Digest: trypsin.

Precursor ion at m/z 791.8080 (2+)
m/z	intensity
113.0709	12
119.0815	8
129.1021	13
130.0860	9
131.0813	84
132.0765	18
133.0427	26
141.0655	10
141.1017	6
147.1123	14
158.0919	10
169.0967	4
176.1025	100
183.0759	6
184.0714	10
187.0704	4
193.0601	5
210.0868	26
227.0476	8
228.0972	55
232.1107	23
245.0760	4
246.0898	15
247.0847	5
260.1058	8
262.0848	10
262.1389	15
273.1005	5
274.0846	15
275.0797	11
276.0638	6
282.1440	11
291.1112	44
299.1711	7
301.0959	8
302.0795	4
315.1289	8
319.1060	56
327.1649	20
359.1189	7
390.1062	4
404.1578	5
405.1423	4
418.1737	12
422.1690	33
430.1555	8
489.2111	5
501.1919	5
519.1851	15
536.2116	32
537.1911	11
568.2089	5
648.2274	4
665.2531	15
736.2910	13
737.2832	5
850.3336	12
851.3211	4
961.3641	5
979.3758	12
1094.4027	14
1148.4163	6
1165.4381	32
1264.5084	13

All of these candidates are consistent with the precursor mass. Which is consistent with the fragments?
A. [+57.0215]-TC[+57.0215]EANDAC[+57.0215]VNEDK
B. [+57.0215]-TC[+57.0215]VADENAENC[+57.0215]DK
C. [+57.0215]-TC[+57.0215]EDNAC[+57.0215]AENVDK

Candidate B, [+57.0215]-TC[+57.0215]VADENAENC[+57.0215]DK. Ion types: b and y; matched: 5 for A, 14 for B and 4 for C.

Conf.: strong
Peak assignments: 129.1021 y1-H2O, 130.0860 y1-NH3, 131.0813 a1, 133.0427 imm C(cam), 147.1123 y1, 187.0704 int AD, 232.1107 int C[+57.0215]V-CO, 245.0760 int DE, 247.0847 int NC[+57.0215]-CO, 260.1058 int C[+57.0215]V, 262.1389 y2, 275.0797 int NC[+57.0215], 276.0638 int C[+57.0215]D, 291.1112 a2, 301.0959 b2-H2O, 315.1289 int ENA, 319.1060 b2, 359.1189 int DEN, 390.1062 int NC[+57.0215]D, 404.1578 y3-H2O, 405.1423 y3-NH3, 418.1737 b3, 422.1690 y3, 430.1555 int ADEN, 489.2111 b4, 519.1851 y4-NH3, 536.2116 y4, 648.2274 y5-NH3, 665.2531 y5, 736.2910 y6, 850.3336 y7, 961.3641 y8-H2O, 979.3758 y8, 1094.4027 y9, 1148.4163 y10-NH3, 1165.4381 y10, 1264.5084 y11